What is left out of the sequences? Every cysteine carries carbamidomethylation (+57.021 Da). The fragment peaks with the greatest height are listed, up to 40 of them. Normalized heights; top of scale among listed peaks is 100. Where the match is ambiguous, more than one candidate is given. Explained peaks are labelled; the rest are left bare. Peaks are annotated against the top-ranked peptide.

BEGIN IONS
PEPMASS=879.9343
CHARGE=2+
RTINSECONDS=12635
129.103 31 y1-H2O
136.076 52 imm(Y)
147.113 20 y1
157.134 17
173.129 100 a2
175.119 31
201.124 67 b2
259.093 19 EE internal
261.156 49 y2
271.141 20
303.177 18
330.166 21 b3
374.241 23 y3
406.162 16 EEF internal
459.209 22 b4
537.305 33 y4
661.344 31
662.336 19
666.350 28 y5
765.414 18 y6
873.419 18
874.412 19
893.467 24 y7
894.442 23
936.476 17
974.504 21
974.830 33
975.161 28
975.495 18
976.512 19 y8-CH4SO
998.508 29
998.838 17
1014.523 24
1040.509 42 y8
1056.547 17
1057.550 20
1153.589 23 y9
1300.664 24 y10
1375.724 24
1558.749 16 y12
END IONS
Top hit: TVEEFIM[+15.9949]QVEYLNK
Assignment confidence: 0.99
Monoisotopic mass: 1757.8546 Da
Mass error: -0.3 ppm
Intensity explained: 59%
Cleavages seen: 12 of 13
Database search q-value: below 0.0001
Observed mass: 1757.854 Da

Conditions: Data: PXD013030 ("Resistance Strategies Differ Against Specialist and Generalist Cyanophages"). Sample conditions: organism: Synechococcus; treatment: cyanophage infection. The protein sample was treated with trypsin for digestion. These are HCD spectra acquired on Q Exactive.